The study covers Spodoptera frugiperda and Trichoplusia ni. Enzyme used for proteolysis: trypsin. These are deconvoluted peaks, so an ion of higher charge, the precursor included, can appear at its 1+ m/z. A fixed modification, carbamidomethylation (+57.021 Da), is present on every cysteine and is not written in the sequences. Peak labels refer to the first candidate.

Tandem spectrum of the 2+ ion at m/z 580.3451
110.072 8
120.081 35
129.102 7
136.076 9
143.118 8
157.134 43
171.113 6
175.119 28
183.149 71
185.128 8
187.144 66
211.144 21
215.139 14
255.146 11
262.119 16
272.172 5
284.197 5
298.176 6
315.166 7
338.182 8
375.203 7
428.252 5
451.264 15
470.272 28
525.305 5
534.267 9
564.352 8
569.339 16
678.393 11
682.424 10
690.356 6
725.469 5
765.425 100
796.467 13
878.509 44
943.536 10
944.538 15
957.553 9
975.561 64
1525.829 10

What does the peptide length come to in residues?
It has 10 residues.

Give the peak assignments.
175.119 y(1) | 338.182 y(2) | 451.264 y(3) | 564.352 y(4) | 678.393 y(5) | 765.425 y(6) | 878.509 y(7) | 975.561 y(8) | 185.128 b(2) | 957.553 y(8)-H2O | 157.134 a(2) | 183.149 internal-IP-CO | 211.144 internal-IP | 298.176 internal-PLS | 315.166 internal-LSN | 428.252 internal-LSNL | 525.305 internal-PLSNL | 136.076 Y immonium

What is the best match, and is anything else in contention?
AIPLSNLIYR, near certain, 99%

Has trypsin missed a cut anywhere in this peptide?
Count: 0.

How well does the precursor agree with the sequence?
Referenced to the computed m/z of 580.3453, the error is -0.4 ppm.

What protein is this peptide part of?
RING-type E3 ubiquitin transferase (LOC118277459, A0A9R0DGA1, Spodoptera frugiperda), residues 41 to 50.

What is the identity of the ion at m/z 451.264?
The identity of the m/z 451.264 peak is y(3): the last 3 residues (IYR), charge 1+.